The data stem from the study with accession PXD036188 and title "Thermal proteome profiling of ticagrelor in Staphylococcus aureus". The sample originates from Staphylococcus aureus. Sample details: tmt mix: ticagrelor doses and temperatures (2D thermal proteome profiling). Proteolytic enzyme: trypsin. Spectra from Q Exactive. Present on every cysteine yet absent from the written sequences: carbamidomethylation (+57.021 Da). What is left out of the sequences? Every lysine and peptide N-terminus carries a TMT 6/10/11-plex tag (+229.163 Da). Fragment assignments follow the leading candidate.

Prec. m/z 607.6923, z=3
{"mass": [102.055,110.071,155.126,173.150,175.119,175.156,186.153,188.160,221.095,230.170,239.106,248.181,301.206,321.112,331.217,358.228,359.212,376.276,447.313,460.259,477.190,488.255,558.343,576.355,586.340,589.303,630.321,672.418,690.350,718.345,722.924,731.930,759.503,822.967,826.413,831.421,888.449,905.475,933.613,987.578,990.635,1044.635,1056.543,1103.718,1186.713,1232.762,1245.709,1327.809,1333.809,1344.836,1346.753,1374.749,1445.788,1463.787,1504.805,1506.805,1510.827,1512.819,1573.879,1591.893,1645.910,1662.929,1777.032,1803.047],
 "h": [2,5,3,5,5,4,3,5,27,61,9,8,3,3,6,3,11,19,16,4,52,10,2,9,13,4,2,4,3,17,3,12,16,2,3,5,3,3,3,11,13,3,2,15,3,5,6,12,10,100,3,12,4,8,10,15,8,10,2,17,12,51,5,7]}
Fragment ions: 376.276 is y1 | 447.313 is y2 | 576.355 is y3 | 933.613 is y4 | 990.635 is y5 | 1103.718 is y6 | 1232.762 is y7 | 1333.809 is y8 | 731.930 is y9++ | 359.212 is b1 | 488.255 is b2 | 589.303 is b3 | 718.345 is b4 | 888.449 is b6 | 1245.709 is b7 | 1374.749 is b8 | 1445.788 is b9 | 558.343 is y3-H2O | 722.924 is y9-H2O++ | 331.217 is a1 | 460.259 is a2 | 690.350 is a4 | 1346.753 is a8 | 102.055 is imm E | 230.170 is intact tag
Proposed sequence: EETELGKEAK
Conf.: almost certain
Could also be: none found
Mods: only the fixed ones | Elemental formula: C71[13C]12H140N15[15N]3O26 | Monoisotopic mass: 1820.0500 Da | Error: +2.8 ppm | Matched intensity: 36% | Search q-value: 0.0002 | From protein: Adenylate kinase (adk, P65201) | Protein positions: 41-50 | Taxon: Staphylococcus aureus | Precursor neutral mass: 1820.055 Da | Stretches of unproven order: none